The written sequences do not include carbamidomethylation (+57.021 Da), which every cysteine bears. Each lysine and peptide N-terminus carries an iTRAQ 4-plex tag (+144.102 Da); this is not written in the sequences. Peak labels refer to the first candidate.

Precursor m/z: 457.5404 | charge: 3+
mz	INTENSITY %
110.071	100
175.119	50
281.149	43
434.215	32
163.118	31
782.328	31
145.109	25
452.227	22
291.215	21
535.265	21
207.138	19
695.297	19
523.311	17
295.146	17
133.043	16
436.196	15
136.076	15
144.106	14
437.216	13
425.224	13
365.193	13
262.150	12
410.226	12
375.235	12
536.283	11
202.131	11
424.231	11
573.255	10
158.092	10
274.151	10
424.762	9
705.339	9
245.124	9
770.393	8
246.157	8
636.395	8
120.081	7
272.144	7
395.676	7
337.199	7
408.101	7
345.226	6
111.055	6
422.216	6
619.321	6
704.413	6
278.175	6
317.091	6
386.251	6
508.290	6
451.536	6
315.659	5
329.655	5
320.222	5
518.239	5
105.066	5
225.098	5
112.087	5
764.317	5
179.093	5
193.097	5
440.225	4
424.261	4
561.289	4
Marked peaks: y1 at 175.12, y2 at 262.15, y3 at 375.24, y4 at 535.27, y5 at 695.30, y6 at 782.33, b1 at 202.13, b2 at 365.19, b3 at 452.23, b4++ at 295.15, y1-NH3 at 158.09, y2-NH3 at 245.12, y4-NH3 at 518.24, y6-H2O at 764.32, b3-H2O at 434.22, b5-H2O++ at 329.66, a2 at 337.20, a3 at 424.23, parent-H2O+++ at 451.54, internal-SH at 225.10, internal-SCC at 408.10, imm H at 110.07, imm R-NH3 at 112.09, imm C(cam) at 133.04, imm Y at 136.08, whole tag at 145.11
Peptide matches:
- GYSHSCCLSR | 99%
Mods: only the fixed ones
Calculated monoisotopic mass: 1369.5989 Da
Precursor mass error: +0.4 ppm
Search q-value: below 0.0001
Protein match: Dipeptidyl peptidase 8 (Dpp8, Q80YA7)
Species: Mus musculus
Precursor neutral mass: 1369.599 Da
Residues the ladder does not order: none

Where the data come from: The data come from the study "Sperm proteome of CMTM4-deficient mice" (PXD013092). Species: Mus musculus. Conditions of this sample: material: sperm; itraq mix: Cmtm4 knockout and wild type. Cleaved with trypsin. Measured on Q Exactive.